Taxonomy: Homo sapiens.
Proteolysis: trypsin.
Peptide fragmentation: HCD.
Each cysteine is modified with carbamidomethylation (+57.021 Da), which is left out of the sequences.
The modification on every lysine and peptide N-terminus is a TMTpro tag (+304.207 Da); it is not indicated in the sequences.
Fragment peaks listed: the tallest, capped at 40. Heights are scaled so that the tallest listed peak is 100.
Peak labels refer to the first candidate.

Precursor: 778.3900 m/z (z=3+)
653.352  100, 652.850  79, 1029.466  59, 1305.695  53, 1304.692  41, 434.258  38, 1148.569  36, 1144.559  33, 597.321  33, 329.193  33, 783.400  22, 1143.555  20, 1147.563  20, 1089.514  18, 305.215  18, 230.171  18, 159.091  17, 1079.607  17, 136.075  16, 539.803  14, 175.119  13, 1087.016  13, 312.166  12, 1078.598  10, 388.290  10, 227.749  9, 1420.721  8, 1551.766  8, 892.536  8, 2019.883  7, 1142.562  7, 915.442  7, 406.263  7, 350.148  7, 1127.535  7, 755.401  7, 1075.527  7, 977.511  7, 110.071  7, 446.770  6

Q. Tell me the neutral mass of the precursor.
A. Mass (neutral) 2332.148 Da, computed as (m/z − 1.00728) × 3.

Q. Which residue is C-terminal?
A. Arginine (R).

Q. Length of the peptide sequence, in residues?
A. Number of residues: 14.

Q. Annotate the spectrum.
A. 653.352 y9²⁺ 13C; 652.850 y9²⁺; 1029.466 b5; 1305.695 y9 13C; 1304.692 y9; 434.258 b1; 597.321 b2; 329.193 y3; 783.400 b3; 305.215 tag ion; 159.091 imm(W); 136.075 imm(Y); 539.803 y7²⁺; 175.119 y1; 312.166 y3-NH3; 1078.598 y7; 892.536 y5; 406.263 a1; 350.148 YW internal; 755.401 a3; 446.770 y5²⁺

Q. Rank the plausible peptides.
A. EYWMDPEGEMKPGR - firm

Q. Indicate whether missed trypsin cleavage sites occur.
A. No.

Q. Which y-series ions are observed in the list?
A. y1, y3, y5, y7 and y9.

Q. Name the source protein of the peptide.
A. Activated RNA polymerase II transcriptional coactivator p15 (SUB1, P53999), residues 87 to 100.